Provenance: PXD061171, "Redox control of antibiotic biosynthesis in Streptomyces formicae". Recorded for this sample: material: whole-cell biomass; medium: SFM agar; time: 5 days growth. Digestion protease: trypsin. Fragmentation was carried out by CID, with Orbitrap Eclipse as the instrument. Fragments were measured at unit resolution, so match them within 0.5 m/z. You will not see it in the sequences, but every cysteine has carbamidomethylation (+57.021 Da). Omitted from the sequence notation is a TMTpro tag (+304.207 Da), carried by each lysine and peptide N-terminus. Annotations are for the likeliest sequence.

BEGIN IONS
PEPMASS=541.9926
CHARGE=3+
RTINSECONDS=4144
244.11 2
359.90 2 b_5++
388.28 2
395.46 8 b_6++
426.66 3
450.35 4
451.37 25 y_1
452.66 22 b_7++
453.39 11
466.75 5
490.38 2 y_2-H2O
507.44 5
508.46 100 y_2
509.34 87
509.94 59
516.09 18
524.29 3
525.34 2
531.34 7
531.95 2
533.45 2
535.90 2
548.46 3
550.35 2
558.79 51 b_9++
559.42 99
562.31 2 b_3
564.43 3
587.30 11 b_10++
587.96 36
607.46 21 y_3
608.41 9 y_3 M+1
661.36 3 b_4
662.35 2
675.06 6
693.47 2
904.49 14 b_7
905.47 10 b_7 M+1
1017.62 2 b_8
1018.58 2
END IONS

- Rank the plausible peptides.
  AADVGADLVGK
Match confidence: 99%
Other candidates: none in contention

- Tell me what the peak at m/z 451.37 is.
  At m/z 451.37 the ion is y_1, which denotes the last residue (K), charge 1+.

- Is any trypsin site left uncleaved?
  Zero missed sites.

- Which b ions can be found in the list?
  b3, b4, b5, b6, b7, b8, b9 and b10.